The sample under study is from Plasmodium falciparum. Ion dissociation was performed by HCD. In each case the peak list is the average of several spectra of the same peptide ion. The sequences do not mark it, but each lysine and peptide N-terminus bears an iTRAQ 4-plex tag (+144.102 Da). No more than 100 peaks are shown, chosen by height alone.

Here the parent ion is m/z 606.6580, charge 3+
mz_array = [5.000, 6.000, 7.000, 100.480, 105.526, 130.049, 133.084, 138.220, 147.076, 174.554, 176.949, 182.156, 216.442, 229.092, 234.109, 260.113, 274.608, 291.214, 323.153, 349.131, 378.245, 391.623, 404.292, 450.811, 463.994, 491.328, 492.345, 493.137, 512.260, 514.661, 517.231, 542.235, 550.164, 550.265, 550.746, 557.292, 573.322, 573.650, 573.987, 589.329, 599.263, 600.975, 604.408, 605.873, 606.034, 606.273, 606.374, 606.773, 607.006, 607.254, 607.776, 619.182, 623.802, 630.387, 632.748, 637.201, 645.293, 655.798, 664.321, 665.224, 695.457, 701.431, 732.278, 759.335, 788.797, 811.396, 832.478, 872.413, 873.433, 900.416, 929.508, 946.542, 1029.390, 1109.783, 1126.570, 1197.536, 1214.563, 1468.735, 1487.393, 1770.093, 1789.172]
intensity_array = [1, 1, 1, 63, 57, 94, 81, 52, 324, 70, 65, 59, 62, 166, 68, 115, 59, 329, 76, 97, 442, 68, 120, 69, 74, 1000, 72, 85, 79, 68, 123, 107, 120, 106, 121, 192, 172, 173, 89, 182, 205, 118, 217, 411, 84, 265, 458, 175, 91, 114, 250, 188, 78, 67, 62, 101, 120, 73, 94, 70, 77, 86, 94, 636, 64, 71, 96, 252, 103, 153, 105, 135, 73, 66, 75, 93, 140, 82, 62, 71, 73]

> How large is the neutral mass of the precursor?
1816.952 Da [(m/z − 1.00728) × 3].

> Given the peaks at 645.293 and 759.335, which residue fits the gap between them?
The observed gap, 114.042, agrees with the residue mass of asparagine (N), 114.043.

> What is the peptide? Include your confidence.
NEEQNINNNILSK
Confidence in the match: 0.99

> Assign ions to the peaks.
y3 491.328
b5 759.335
y2 378.245
y1 291.214
b6 872.413
y4 604.408
NN internal 229.092
b9 1214.563
y7 946.542
b3 517.231
b4 645.293
prec-NH3+++ 600.975
y7-NH3 929.508
y6 832.478
b9-NH3 1197.536
y5-NH3 701.431

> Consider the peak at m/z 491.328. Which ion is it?
m/z 491.328, ion y3, the last 3 residues (LSK), charge 1+.

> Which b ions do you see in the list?
b3, b4, b5, b6 and b9.